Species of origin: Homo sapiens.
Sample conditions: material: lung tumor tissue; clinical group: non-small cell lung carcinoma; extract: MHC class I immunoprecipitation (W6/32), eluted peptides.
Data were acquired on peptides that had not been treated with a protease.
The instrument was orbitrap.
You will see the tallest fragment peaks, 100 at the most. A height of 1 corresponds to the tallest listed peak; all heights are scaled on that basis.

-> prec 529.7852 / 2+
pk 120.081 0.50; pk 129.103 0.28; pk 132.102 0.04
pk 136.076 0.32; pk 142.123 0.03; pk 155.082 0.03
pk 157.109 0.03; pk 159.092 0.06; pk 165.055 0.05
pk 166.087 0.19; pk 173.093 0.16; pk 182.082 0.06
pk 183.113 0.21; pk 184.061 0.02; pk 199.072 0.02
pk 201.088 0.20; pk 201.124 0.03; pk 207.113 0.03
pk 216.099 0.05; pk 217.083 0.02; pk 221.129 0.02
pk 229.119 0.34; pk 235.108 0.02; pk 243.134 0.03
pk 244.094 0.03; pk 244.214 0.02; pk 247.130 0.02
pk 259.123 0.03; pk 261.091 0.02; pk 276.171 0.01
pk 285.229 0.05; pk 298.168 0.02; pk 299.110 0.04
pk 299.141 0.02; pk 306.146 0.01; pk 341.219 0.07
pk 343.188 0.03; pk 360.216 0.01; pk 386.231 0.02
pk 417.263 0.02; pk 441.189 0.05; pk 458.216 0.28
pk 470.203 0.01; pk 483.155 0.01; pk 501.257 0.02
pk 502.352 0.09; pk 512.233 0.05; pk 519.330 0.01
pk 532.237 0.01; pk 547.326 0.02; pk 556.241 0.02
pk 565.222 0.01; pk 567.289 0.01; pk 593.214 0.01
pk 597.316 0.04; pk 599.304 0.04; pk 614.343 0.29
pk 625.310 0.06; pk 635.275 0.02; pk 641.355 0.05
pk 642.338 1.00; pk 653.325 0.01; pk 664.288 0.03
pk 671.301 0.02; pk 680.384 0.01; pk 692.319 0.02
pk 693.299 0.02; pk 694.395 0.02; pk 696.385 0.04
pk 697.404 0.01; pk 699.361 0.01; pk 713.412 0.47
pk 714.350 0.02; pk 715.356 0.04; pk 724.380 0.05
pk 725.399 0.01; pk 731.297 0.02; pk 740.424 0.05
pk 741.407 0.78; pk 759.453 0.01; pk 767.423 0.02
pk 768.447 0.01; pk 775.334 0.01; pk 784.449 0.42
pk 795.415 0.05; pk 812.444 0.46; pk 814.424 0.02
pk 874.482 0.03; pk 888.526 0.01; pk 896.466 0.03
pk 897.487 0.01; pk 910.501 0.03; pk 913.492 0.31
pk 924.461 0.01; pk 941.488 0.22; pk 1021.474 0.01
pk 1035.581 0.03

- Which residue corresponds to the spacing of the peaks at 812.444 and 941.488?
  The interval measures 129.044 and matches glutamate (E), residue mass 129.043.

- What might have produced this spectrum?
  RWDAIVAEV, probability 0.99

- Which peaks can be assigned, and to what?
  [(159.092, "W immonium"), (173.093, "int. AE-CO"), (201.088, "int. AE"), (229.119, "y(2)-H2O"), (247.130, "y(2)"), (343.188, "b(2)"), (441.189, "b(3)-NH3"), (458.216, "b(3)"), (614.343, "a(5)"), (625.310, "b(5)-NH3"), (642.338, "b(5)"), (713.412, "a(6)"), (724.380, "b(6)-NH3"), (741.407, "b(6)"), (784.449, "a(7)"), (795.415, "b(7)-NH3"), (812.444, "b(7)"), (913.492, "a(8)"), (924.461, "b(8)-NH3"), (941.488, "b(8)")]

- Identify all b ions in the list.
  b2, b3, b5, b6, b7 and b8.

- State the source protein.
  Utrophin (UTRN, P46939), residues 2064 to 2072.